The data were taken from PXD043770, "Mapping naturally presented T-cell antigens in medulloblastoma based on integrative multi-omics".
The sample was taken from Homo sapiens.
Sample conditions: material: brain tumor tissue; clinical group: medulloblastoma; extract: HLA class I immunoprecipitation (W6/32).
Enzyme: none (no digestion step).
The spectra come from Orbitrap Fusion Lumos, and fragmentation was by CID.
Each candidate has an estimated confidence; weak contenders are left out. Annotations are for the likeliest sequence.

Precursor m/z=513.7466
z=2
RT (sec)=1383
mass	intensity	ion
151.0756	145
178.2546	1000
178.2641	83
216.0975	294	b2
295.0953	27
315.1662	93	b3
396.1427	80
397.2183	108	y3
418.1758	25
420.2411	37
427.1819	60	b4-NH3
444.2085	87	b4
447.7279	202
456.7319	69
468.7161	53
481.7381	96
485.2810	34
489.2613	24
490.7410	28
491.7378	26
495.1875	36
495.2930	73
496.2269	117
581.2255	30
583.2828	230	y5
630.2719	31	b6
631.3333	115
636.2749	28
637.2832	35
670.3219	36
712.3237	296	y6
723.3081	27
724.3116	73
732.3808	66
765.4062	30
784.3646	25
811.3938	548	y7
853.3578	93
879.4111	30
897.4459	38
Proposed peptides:
1. SQVEGEHQL	almost certain
PTMs: none
Intensity explained: 39%
From protein: Centromere protein F (CENPF, P49454)
Species: Homo sapiens
Observed mass: 1025.479 Da
Order taken from the database: S1-Q2, G5-E6, H7-L9